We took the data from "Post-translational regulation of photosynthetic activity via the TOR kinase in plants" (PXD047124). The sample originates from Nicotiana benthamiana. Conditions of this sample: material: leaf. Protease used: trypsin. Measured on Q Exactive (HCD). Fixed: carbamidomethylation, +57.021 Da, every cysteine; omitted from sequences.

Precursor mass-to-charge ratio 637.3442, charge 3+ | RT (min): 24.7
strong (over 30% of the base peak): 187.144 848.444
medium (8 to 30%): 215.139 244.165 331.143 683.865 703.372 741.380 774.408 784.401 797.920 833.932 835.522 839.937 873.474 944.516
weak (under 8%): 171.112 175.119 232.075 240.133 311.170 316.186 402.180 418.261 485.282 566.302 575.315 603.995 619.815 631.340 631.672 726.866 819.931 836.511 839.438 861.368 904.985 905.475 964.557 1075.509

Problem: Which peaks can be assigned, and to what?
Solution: 244.165 y2 +PK | 418.261 y8(2+) | 964.557 y9 +E | 683.865 y12(2+) +MRD | 741.380 y13(2+) +D | 797.920 y14(2+) +I | 848.444 y15(2+) +T | 904.985 y16(2+) +L | 215.139 b2 +TL | 316.186 b3 +T | 1075.509 b9 | 833.932 b15(2+) | 839.438 y15-H2O(2+) | 839.937 y15-NH3(2+) | 187.144 a2 | 631.340 prec-H2O(3+) | 631.672 prec-NH3(3+)

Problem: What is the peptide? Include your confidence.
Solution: TLTIDMRDEPGARPIPK (prob. 99%)

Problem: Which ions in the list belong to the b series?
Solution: b2, b3, b9 and b15.